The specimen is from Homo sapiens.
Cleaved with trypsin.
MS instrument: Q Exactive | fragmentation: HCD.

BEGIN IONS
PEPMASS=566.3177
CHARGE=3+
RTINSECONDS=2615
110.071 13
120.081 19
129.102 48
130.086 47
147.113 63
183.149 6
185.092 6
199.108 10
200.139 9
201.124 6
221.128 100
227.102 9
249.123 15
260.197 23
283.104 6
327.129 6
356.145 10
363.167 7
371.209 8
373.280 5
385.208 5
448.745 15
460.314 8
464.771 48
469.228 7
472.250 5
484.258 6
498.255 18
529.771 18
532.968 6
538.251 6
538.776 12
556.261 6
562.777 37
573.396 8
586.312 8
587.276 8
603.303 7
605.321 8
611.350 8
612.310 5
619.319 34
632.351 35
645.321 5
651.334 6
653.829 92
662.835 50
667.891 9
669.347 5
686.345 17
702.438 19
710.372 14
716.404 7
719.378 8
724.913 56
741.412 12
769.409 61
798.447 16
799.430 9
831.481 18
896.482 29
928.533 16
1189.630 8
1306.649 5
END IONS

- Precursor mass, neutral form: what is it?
  M = (m/z − 1.00728) × 3 = 1695.931 Da.

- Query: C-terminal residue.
  Lysine, K.

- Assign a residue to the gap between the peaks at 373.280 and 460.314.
  With a residue mass of 87.032, serine (S) matches the gap of 87.034.

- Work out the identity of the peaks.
  147.113: y(1)+
260.197: y(2)+
373.280: y(3)+
460.314: y(4)+
573.396: y(5)+
702.438: y(6)+
831.481: y(7)+
928.533: y(8)+
464.771: y(8)++
611.350: y(10)++
667.891: y(11)++
724.913: y(12)++
798.447: y(13)++
249.123: b(2)+
363.167: b(3)+
632.351: b(5)+
769.409: b(6)+
385.208: b(6)++
498.255: b(8)++
562.777: b(9)++
619.319: b(10)++
662.835: b(11)++
719.378: b(12)++
129.102: y(1)-H2O+
130.086: y(1)-NH3+
716.404: y(12)-NH3++
1306.649: b(11)-H2O+
653.829: b(11)-H2O++
710.372: b(12)-H2O++
221.128: a(2)+
741.412: a(6)+
199.108: int. PE-CO
201.124: int. LS
227.102: int. PE
356.145: int. PEE
469.228: int. PEEL
556.261: int. PEELS
669.347: int. PEELSL
110.071: imm(H)
120.081: imm(F)

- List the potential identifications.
  TFNIRHPEELSLLK (confidence 0.99)